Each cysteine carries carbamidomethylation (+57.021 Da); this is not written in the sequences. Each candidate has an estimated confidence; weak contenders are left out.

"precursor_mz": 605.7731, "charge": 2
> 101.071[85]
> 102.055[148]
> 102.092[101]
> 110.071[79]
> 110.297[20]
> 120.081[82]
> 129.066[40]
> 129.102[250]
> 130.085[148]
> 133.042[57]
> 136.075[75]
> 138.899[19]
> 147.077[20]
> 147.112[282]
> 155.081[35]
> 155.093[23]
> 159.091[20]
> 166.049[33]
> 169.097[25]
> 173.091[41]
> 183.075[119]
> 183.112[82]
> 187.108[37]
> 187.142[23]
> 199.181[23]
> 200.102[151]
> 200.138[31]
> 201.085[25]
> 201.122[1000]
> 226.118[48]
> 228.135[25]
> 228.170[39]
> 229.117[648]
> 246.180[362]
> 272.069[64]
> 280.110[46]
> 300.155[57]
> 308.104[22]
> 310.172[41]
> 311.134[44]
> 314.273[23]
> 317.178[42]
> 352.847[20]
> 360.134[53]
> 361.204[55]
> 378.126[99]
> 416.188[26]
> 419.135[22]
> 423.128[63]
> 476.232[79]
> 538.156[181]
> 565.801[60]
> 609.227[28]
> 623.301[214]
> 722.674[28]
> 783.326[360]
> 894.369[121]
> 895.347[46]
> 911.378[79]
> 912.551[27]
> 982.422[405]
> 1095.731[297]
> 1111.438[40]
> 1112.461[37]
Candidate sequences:
1. VEAQCFDDVK [99%]
Mods: only the fixed ones | Elemental formula: C51H79N13O19S | Error: -1.6 ppm | Share of listed intensity explained: 77% | Bonds covered: 8 of 9 | Observed mass: 1209.532 Da | Stretches of unproven order: V1-E2
Fragment assignments: {"immonium Q": 101.071, "immonium E": 102.055, "immonium F": 120.081, "y1-H2O": 129.102, "y1-NH3": 130.085, "immonium C(cam)": 133.042, "y1": 147.112, "int(EA-CO)": 173.091, "int(EA-H2O)": 183.075, "int(AQ)": 200.102, "int(EA)": 201.085, "a2": 201.122, "y2-H2O": 228.170, "b2": 229.117, "y2": 246.180, "int(CF-CO)": 280.110, "b3": 300.155, "int(CF)": 308.104, "int(AQC)": 360.134, "y3": 361.204, "int(FDD)": 378.126, "int(CFD)": 423.128, "y4": 476.232, "int(CFDD)": 538.156, "y5": 623.301, "y6": 783.326, "y7-NH3": 894.369, "y7": 911.378, "y8": 982.422}

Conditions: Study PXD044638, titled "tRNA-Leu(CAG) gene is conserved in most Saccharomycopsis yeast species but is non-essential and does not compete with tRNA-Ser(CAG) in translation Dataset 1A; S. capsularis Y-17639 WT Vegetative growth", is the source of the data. The sample was obtained from Saccharomycopsis capsularis. The study tests whether the conserved tRNA-Leu(CAG) gene in Saccharomycopsis yeasts leads to leucine translation of CUG codons, which are normally read as serine. This dataset holds proteomics of wild-type S. capsularis grown vegetatively on YPD agar, measured as whole cell lysates or pseudo-fractions. Sample details: strain: NRRL Y-17639; genotype: wild type; material: cells; medium: YPD agar; time: vegetative growth, 3 days. The protease used was trypsin. The mass spectrometer used for acquisition was Q Exactive. Multiply charged fragments may be listed at their singly charged m/z, since the data were charge-deconvoluted.